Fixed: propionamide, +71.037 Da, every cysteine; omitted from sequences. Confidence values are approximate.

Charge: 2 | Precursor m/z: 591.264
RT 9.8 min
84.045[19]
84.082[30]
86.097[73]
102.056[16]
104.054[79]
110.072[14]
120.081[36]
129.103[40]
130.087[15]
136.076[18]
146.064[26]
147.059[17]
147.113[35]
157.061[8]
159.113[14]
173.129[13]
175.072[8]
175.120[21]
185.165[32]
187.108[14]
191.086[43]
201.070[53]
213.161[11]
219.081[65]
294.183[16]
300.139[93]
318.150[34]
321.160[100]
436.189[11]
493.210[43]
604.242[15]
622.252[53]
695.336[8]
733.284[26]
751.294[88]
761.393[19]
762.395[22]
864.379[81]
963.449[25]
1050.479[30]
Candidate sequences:
  MSVIEEGDCK 0.99
Modifications: only the fixed ones
Chemical formula: C47H80N12O19S2
Bond coverage: 9 of 9
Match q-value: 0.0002
Source protein: Glycogen phosphorylase, brain form (PYGB, P11216)
Position in protein: 429-438
Organism: Homo sapiens
Neutral mass: 1180.513 Da
Order taken from the database: none
Labelled peaks: imm. E-H2O = 84.045; imm. K-NH3 = 84.082; imm. L/I = 86.097; imm. E = 102.056; imm. M = 104.054; y1-H2O = 129.103; y1-NH3 = 130.087; y1 = 147.113; int(SV-CO) = 159.113; int(VI-CO) = 185.165; int(SV) = 187.108; a2 = 191.086; b2-H2O = 201.070; int(VI) = 213.161; b2 = 219.081; b3-H2O = 300.139; b3 = 318.150; y2 = 321.160; y3 = 436.189; y4 = 493.210; y5-H2O = 604.242; y5 = 622.252; y6-H2O = 733.284; y6 = 751.294; y7 = 864.379; y8 = 963.449; y9 = 1050.479

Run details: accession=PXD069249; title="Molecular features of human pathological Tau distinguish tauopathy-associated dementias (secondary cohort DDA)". Organism of origin: Homo sapiens. Brain homogenised, sarkosyl-insoluble fraction isolated, FASP digestion with trypsin, C18 desalting; nanoLC (120 min gradient, C18) on Q Exactive, label-free DDA with HCD. Sample conditions: material: brain tissue, Brodmann area 39; extract: sarkosyl-insoluble fraction; clinical group: progressive supranuclear palsy. Protease: trypsin. Recorded with HCD fragmentation (instrument: Q Exactive HF).